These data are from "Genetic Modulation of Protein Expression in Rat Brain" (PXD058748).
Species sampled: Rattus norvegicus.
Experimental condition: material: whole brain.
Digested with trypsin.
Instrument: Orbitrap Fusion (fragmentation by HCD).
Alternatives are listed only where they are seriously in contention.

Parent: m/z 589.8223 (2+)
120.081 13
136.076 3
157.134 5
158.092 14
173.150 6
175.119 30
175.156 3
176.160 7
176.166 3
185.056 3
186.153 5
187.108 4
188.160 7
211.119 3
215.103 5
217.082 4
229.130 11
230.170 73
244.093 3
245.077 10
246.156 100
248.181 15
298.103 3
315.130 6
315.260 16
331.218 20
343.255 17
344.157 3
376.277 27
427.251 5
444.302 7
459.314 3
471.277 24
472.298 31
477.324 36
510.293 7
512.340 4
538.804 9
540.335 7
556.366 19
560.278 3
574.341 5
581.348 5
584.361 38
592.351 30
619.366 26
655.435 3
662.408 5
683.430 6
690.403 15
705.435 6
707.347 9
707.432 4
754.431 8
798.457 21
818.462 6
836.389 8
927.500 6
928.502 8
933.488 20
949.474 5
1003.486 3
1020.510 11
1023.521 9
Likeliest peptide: (+229.16)-LEFAQDAR (confidence 0.99)
Modified residues: a TMT 6/10/11-plex tag on the N-terminus | Chemical formula: C49[13C]4H84N13[15N]O16 | Theoretical neutral mass: 1177.6294 Da | Explained intensity: 50% | Backbone bonds with an ion: 7 of 7 | Taxon: Rattus norvegicus | Residues whose order the peaks leave open: none
What each peak is:
120.081 imm(F)
158.092 y(1)-NH3
175.119 y(1)
229.130 y(2)-NH3
230.170 cleaved tag
246.156 y(2)
315.130 internal AQD
315.260 a(1)
343.255 b(1)
344.157 y(3)-NH3
444.302 a(2)
472.298 b(2)
560.278 y(5)
619.366 b(3)
662.408 a(4)
690.403 b(4)
707.347 y(6)
818.462 b(5)
836.389 y(7)
933.488 b(6)